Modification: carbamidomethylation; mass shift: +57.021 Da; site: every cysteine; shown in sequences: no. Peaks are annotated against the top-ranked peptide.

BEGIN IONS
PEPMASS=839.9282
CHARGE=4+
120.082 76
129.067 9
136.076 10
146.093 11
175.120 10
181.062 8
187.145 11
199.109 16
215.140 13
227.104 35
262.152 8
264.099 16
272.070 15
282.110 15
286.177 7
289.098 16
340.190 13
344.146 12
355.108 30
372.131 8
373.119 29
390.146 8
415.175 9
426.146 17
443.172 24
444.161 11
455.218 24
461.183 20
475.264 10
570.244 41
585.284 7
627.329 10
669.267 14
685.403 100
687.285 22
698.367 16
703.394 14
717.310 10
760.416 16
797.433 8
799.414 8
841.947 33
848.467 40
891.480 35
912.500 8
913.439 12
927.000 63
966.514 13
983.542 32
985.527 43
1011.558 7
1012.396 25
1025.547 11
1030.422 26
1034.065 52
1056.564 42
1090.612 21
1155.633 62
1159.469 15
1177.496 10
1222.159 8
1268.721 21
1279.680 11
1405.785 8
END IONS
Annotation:
y1 +R	175.120
y2 +S	262.152
y4 +NV	475.264
y6 +PI	685.403
y7 +Y	848.467
y8 +H	985.527
y9 +A	1056.564
y10 +V	1155.633
y11 +I	1268.721
y12 +H	1405.785
y12^2	703.394
y13^2 +N	760.416
y14^2 +Y	841.947
y15^2 +V	891.480
y16^2 +A	927.000
y17^2 +L	983.542
y18^2 +T	1034.065
y19^2 +L	1090.612
b2 +QC	289.098
b3 +T	390.146
b4 +A	461.183
b6 +PE	687.285
b9 +LDD	1030.422
b10 +F	1177.496
y18-17^2	1025.547
b2-17	272.070
b3-17	373.119
b4-18	443.172
b4-17	444.161
b6-18	669.267
b10-18	1159.469
LT-28 internal	187.145
PE-28 internal	199.109
LT internal	215.140
PE internal	227.104
TLA internal	286.177
PEL internal	340.190
LDD internal	344.146
YNH internal	415.175
PELD internal	455.218
PELDD internal	570.244
PELDDF internal	717.310
Imm-F	120.082
Imm-Y	136.076
Rank 1: QCTAPELDDFLTLAVYNHIVAHYPINVSR
Estimated probability: 99%
Elemental formula: C151H230N40O45S; Monoisotopic mass: 3355.6659 Da; Residues the ladder does not order: Q1-C2, P5-E6, L7-D9, P24-I25, N26-V27

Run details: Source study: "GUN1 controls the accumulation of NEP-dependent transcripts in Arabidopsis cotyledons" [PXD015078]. Derived from Arabidopsis thaliana. Experimental condition: strain: Col-0; genotype: wild type; material: seedlings (cotyledons); treatment: lincomycin; time: 6 days after sowing; extract: soluble protein fraction. Digest: trypsin. Tandem mass spectra were obtained on Q Exactive.